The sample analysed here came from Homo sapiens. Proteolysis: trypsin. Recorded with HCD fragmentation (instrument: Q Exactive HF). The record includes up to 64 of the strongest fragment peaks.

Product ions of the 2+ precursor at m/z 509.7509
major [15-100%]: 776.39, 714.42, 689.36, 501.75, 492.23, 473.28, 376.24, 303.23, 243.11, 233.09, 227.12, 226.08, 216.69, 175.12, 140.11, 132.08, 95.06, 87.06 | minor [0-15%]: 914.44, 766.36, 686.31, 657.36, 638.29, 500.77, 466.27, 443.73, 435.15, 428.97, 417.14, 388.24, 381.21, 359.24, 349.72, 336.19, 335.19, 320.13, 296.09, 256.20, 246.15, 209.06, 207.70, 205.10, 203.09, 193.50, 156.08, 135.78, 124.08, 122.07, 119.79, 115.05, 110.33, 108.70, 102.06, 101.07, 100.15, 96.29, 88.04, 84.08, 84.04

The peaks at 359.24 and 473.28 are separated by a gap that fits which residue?
Gap: 114.04 | Match: asparagine (N) | Residue mass: 114.04

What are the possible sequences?
NQSSENK(prop)R (confidence 90%)

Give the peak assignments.
- immonium E-H2O, 84.04
- a1, 87.06
- immonium Q, 101.07
- immonium E, 102.06
- y1, 175.12
- b2-NH3, 226.08
- b2, 243.11
- y2, 359.24
- y7-H2O^2, 443.73
- y3, 473.28
- y5, 689.36
- y6, 776.39

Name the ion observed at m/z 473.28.
Ion y3 is the peak at m/z 473.28: the last 3 residues (NKR), charge 1+.

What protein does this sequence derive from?
Phosphatidylserine lipase ABHD16A (ABHD16A, O95870), residues 137 to 144.